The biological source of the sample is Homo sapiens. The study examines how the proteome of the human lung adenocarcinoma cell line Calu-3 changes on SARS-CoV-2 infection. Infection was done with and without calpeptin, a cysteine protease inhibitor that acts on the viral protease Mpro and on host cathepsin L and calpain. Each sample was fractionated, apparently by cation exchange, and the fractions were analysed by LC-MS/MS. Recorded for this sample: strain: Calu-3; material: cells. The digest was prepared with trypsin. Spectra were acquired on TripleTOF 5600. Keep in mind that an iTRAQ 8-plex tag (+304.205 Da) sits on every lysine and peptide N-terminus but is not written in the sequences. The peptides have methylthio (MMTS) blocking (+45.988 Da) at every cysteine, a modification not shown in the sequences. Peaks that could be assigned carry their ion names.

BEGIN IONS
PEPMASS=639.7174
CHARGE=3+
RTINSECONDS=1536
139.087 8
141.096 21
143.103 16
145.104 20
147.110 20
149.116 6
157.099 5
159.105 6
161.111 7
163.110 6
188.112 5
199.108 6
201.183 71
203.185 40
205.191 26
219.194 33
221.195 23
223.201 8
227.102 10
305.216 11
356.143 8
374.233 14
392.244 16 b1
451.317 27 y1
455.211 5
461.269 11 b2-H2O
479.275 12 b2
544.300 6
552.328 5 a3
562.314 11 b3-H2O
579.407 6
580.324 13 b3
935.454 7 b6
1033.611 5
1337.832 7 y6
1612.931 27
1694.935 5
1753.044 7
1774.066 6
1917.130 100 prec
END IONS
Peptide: SSTPEEVKK
Confidence in the match: 0.99
PTMs: only the fixed ones
Molecular formula: C63[13C]21H145N20[15N]3O26
Calculated mass: 1916.1347 Da
Precursor mass error: -2.2 ppm
Explained intensity: 32%
Cleavages seen: 5 of 8
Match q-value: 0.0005
From protein: Cofilin-1 (CFL1, P23528)
Location: 23-31
Observed mass: 1916.130 Da